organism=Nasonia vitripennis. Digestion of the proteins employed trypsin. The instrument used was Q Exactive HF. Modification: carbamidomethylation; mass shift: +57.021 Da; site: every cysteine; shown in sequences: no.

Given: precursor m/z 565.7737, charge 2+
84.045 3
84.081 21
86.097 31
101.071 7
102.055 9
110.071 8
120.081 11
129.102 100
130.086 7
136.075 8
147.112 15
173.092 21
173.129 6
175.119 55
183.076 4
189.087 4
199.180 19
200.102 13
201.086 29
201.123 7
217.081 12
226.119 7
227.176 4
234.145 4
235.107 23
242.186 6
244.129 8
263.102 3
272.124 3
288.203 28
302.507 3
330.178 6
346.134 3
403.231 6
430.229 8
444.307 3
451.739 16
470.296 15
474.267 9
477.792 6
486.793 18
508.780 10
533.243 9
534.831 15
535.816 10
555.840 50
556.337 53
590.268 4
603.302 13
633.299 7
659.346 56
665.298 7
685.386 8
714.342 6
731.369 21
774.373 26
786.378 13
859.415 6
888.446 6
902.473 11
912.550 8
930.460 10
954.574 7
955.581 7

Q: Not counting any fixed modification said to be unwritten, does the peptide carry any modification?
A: Negative.

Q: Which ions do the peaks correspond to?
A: 175.119 -> y1 +R, 288.203 -> y2 +L, 403.231 -> y3 +D, 474.267 -> y4 +A, 603.302 -> y5 +E, 731.369 -> y6 +Q, 859.415 -> y7 +Q, 930.460 -> y8 +A, 201.086 -> b2 +AE, 272.124 -> b3 +A, 714.342 -> y6-NH3, 183.076 -> b2-H2O, 173.092 -> a2, 244.129 -> a3, 84.045 -> imm. E-H2O, 86.097 -> imm. L/I, 101.071 -> imm. Q, 102.055 -> imm. E

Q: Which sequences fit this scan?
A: AEAQQEADLR
Probability correct: 99%
Next best: none

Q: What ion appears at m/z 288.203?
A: The ion y2 gives the peak at m/z 288.203; it corresponds to the last 2 residues (LR), charge 1+.